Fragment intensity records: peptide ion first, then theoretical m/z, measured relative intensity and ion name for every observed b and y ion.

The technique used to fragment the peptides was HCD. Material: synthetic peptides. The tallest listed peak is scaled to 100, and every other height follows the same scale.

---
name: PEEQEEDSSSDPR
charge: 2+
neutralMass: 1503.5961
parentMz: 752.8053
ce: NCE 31
msms:
  1278.508: 6  # y11
  1233.439: 22  # b11
  1149.465: 5  # y10
  1021.407: 7  # y9
  892.364: 5  # y8
  857.316: 4  # b7
  763.322: 5  # y7
  742.289: 3  # b6
  648.295: 4  # y6
  613.246: 3  # b5
  484.204: 5  # b4
  356.145: 8  # b3
  272.172: 100  # y2
  227.103: 13  # b2
  175.119: 3  # y1

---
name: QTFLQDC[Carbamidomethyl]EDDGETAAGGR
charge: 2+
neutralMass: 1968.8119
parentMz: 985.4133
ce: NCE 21
msms:
  1740.713: 8  # y16
  1681.665: 11  # b15
  1610.628: 8  # b14
  1593.645: 29  # y15
  1539.590: 3  # b13
  1480.561: 60  # y14
  1438.543: 12  # b12
  1352.502: 100  # y13
  1252.479: 13  # b10
  1237.475: 49  # y12
  1137.452: 8  # b9
  1077.444: 26  # y11
  1022.425: 8  # b8
  948.402: 37  # y10
  921.384: 7  # y17²⁺
  893.382: 5  # b7
  870.860: 56  # y16²⁺
  833.375: 20  # y9
  797.326: 36  # y15²⁺
  740.784: 25  # y14²⁺
  733.352: 20  # b6
  718.348: 34  # y8
  661.326: 7  # y7
  618.325: 23  # b5
  532.284: 43  # y6
  490.266: 30  # b4
  431.236: 32  # y5
  377.182: 24  # b3
  360.199: 52  # y4
  289.162: 73  # y3
  232.140: 11  # y2
  230.114: 13  # b2
  175.119: 8  # y1

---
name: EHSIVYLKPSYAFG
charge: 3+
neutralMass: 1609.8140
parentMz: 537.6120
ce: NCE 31
msms:
  842.441: 43  # b7
  729.357: 27  # b6
  694.864: 17  # b12²⁺
  566.293: 44  # b5
  467.225: 20  # b4
  354.141: 20  # b3
  267.109: 44  # b2
  223.108: 100  # y2

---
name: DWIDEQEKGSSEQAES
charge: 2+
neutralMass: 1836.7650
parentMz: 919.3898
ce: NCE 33
msms:
  1423.582: 3  # y13
  1404.591: 2  # b12
  1275.549: 1  # b11
  1188.517: 4  # b10
  1179.512: 1  # y11
  1101.485: 4  # b9
  1051.454: 4  # y10
  1044.463: 1  # b8
  922.411: 5  # y9
  916.368: 4  # b7
  802.347: 3  # b14²⁺
  794.316: 1  # y8
  787.326: 3  # b6
  766.829: 1  # b13²⁺
  702.799: 1  # b12²⁺
  659.267: 6  # b5
  594.762: 1  # b10²⁺
  530.225: 6  # b4
  434.188: 2  # y4
  415.198: 11  # b3
  306.130: 2  # y3
  302.114: 100  # b2
  235.092: 3  # y2
  106.050: 3  # y1